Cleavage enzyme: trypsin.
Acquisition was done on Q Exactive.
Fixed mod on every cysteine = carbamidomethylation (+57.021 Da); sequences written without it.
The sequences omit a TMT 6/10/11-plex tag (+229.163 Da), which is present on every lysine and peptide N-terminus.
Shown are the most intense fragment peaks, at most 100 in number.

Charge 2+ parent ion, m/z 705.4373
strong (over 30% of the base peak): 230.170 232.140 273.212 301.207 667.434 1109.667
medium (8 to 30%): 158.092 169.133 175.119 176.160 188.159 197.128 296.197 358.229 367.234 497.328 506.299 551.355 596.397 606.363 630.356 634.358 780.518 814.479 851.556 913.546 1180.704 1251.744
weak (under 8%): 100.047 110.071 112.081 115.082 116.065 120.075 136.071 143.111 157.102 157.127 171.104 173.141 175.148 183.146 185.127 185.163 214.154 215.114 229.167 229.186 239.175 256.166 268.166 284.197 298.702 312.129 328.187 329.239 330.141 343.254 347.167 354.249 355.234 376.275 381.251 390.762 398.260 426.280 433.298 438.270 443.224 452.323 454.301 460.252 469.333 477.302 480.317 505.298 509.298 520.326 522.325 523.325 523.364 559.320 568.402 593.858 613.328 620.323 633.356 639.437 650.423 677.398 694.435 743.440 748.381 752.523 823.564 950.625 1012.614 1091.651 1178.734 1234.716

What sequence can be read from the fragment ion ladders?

The 2+ precursor at m/z 705.4373 corresponds to a neutral mass of 1408.860 Da.

In the y series, reading runs from the C-terminus and begins at water plus a proton (19.018):
y1 175.119: +156.101 = R
y2 232.140: +57.021 = G
y3 347.167: +115.027 = D
y4 460.252: +113.085 = L/I
y5 559.320: +99.068 = V
y6 630.356: +71.036 = A
y7 743.440: +113.084 = L/I
y8 814.479: +71.039 = A
y9 913.546: +99.067 = V
y10 1012.614: +99.068 = V
y11 1109.667: +97.053 = P
Delta (MH+ - last y): 300.20 = A with the terminal +229.16

We read the b series from the N-terminus, starting from a proton (1.007):
b1 301.207: +300.200 = A with the terminal +229.16
b2 398.260: +97.053 = P
b3 497.328: +99.068 = V
b4 596.397: +99.069 = V
b5 667.434: +71.037 = A
b6 780.518: +113.084 = L/I
b7 851.556: +71.038 = A
b8 950.625: +99.069 = V
b10 1178.734: +228.109 = possibly D + L/I, or E + V, or M + P (order not shown)
Remaining mass between the last b ion and MH+ - H2O: 213.12 = possibly G + R, or N + V (order not shown)

The assignment is APVVAIAVLDGR, and calculation gives its mass as 1408.860 Da. The ladders do not distinguish L from I.

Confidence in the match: 0.99
Annotated peaks: 175.119 -> y1+ +R | 232.140 -> y2+ +G | 347.167 -> y3+ +D | 460.252 -> y4+ +L | 559.320 -> y5+ +V | 630.356 -> y6+ +A | 743.440 -> y7+ +I | 814.479 -> y8+ +A | 913.546 -> y9+ +V | 1012.614 -> y10+ +V | 1109.667 -> y11+ +P | 301.207 -> b1+ +A | 398.260 -> b2+ +P | 497.328 -> b3+ +V | 596.397 -> b4+ +V | 667.434 -> b5+ +A | 780.518 -> b6+ +I | 851.556 -> b7+ +A | 950.625 -> b8+ +V | 1178.734 -> b10+ +LD | 158.092 -> y1-NH3+ | 215.114 -> y2-NH3+ | 330.141 -> y3-NH3+ | 443.224 -> y4-NH3+ | 613.328 -> y6-NH3+ | 1091.651 -> y11-H2O+ | 273.212 -> a1+ | 469.333 -> a3+ | 568.402 -> a4+ | 639.437 -> a5+ | 752.523 -> a6+ | 823.564 -> a7+ | 169.133 -> int PV-CO | 185.127 -> int AI | 197.128 -> int PV | 256.166 -> int AIA | 284.197 -> int VAI | 296.197 -> int PVV | 328.187 -> int VLD | 355.234 -> int VAIA | 367.234 -> int PVVA | 480.317 -> int PVVAI | 551.355 -> int PVVAIA | 230.170 -> whole tag